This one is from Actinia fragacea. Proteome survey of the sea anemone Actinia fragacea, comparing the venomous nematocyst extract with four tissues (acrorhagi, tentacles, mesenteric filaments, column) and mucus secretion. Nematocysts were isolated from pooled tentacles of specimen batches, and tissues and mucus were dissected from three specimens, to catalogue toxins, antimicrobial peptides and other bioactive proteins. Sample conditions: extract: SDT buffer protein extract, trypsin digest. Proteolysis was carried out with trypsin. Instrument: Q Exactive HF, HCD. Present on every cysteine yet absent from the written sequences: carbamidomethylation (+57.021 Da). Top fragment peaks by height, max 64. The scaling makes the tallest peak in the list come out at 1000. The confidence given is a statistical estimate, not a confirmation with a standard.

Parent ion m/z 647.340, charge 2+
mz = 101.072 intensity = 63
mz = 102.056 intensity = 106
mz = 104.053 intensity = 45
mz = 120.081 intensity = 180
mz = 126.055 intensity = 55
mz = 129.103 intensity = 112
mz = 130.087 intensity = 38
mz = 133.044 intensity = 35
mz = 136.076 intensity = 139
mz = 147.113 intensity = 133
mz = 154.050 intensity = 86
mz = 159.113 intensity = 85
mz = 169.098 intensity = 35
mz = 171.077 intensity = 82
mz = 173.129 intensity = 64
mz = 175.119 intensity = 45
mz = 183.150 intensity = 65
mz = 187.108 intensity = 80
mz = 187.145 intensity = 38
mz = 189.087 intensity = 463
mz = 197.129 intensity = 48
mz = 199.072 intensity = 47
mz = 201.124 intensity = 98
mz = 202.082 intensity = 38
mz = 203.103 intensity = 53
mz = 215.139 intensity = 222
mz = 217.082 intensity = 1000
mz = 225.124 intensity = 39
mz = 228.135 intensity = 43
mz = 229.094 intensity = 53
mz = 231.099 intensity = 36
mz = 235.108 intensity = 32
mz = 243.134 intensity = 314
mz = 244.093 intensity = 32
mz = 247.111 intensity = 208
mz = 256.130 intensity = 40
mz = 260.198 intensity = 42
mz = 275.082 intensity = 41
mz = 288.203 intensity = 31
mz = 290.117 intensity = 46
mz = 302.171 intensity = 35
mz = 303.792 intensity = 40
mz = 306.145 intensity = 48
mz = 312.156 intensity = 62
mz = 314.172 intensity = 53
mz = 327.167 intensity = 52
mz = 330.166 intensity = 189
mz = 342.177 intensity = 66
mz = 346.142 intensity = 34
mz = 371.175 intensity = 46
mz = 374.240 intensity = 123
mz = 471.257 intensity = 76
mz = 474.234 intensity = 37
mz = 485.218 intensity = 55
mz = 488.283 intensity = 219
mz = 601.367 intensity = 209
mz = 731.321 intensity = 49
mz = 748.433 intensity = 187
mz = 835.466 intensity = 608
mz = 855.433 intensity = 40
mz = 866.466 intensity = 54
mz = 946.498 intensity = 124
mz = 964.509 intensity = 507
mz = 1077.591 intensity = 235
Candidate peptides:
* SEIESFLNNLK: almost certain, 99%
Share of listed intensity explained: 72%; From protein: Uncharacterized protein LOC116288498 isoform X1 (LOC116288498, A0A6P8HF14); Precursor neutral mass: 1292.665 Da; Residues whose order the peaks leave open: S1-E2
Ions assigned: 147.11 -> y1 +K, 260.20 -> y2 +L, 374.24 -> y3 +N, 488.28 -> y4 +N, 601.37 -> y5 +L, 748.43 -> y6 +F, 835.47 -> y7 +S, 964.51 -> y8 +E, 1077.59 -> y9 +I, 217.08 -> b2 +SE, 330.17 -> b3 +I, 129.10 -> y1-H2O, 130.09 -> y1-NH3, 471.26 -> y4-NH3, 946.50 -> y8-H2O, 199.07 -> b2-H2O, 312.16 -> b3-H2O, 189.09 -> a2, 302.17 -> a3, 215.14 -> int EI-CO, 225.12 -> int EI-H2O, 228.14 -> int LN, 229.09 -> int NN, 235.11 -> int SF, 243.13 -> int EI, 342.18 -> int LNN, 102.06 -> E immonium, 120.08 -> F immonium